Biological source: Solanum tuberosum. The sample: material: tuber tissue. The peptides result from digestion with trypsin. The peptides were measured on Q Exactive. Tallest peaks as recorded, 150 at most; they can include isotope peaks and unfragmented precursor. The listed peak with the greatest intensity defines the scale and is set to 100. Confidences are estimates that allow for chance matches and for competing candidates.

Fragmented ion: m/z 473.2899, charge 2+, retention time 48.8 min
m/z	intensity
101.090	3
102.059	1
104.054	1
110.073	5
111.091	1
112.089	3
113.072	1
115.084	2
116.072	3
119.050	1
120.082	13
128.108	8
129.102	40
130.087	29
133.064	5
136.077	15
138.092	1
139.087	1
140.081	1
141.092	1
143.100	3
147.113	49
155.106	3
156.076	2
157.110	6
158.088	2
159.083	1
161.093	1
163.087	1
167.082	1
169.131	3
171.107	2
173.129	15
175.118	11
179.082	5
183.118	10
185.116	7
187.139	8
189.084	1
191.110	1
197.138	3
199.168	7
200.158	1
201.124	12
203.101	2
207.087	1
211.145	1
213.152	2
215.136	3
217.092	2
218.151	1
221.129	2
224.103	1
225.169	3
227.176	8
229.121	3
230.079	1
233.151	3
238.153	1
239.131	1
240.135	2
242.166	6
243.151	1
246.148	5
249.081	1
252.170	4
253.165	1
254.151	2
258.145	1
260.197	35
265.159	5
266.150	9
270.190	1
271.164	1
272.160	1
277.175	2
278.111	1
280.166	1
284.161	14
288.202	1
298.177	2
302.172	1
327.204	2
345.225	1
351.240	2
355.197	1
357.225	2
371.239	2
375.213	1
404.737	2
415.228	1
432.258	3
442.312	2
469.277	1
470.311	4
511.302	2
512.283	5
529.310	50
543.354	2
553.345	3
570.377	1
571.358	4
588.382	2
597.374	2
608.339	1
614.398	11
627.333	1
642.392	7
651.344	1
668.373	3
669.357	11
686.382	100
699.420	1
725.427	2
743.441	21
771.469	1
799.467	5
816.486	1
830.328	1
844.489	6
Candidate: RLSLTDIK (confidence 0.99)
Calculated mass: 944.5655 Da
Precursor mass error: -0.2 ppm
Intensity explained: 45%
Bond coverage: 6 of 7
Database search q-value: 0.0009
Order not fixed by the main ion series: R1-L2
Labelled peaks:
129.10,y1-H2O
130.09,y1-NH3
147.11,y1
253.17,b2-NH3
260.20,y2
270.19,b2
277.18,b5-H2O^2
284.16,int. SLT-H2O
302.17,int. SLT
357.23,b3
442.31,a4
470.31,b4
553.35,b5-H2O
571.36,b5
668.37,b6-H2O
669.36,b6-NH3
686.38,b6
771.47,y7-H2O
799.47,b7